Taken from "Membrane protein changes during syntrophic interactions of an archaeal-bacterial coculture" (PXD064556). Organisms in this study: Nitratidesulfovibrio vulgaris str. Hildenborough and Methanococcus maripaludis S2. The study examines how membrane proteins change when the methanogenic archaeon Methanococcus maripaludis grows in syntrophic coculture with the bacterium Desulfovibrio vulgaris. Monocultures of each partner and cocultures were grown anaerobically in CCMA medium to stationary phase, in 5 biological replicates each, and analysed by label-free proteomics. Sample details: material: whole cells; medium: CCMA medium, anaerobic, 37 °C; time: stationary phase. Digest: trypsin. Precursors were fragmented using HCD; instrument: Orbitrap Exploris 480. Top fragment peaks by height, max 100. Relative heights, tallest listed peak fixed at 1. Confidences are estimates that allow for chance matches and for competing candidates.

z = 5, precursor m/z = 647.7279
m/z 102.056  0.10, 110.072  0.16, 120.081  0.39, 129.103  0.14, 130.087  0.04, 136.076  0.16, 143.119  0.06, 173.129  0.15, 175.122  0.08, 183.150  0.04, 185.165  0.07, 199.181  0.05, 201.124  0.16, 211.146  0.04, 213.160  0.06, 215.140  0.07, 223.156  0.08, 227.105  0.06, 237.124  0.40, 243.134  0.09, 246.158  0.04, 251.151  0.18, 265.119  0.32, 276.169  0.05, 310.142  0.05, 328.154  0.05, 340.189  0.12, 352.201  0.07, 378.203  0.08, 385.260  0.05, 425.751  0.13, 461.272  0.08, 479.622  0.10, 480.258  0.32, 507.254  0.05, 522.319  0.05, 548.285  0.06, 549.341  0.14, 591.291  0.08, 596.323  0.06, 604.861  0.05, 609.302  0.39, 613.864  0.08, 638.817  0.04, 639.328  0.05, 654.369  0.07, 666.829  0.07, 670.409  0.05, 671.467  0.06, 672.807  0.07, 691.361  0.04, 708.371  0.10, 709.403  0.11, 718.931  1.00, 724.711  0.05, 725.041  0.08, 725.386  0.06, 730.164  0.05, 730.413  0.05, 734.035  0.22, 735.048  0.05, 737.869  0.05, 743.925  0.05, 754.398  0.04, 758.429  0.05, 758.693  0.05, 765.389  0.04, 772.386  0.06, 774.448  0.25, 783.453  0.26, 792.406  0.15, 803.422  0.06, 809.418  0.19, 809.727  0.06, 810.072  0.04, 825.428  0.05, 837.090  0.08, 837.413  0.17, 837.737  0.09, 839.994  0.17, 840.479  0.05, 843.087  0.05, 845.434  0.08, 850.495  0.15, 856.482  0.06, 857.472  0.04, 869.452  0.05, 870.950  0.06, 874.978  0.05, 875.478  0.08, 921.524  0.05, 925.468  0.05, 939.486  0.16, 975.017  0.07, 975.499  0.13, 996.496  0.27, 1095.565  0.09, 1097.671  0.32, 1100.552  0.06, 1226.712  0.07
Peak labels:
609.302	y5
120.081	Imm-F
480.258	y4
734.035	b19³⁺
809.418	y7
251.151	b2
136.076	Imm-Y
110.072	Imm-H
792.406	b14-H2O²⁺
709.403	b6
102.056	Imm-E
708.371	y6
223.156	a2
591.291	y5-H2O
175.122	y1
352.201	b3
1100.552	b19²⁺
856.482	b7
596.323	b5
310.142	internal PET-H2O
328.154	internal PET
843.087	b22³⁺
276.169	y2
First choice: HLTPFLFPGHSYGFYHLGQPETVEGFTR
Certainty: 0.90
PTMs: none
Monoisotopic mass: 3233.5723 Da
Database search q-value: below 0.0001
Source protein: Peptidase, M16 family (DVU_1430, Q72C54)
Protein positions: 607-634
Protein's organism: Nitratidesulfovibrio vulgaris
Neutral mass: 3233.603 Da
Order taken from the database: H1-L2, P4-F5, P8-Q19, P20-E21, G25-F26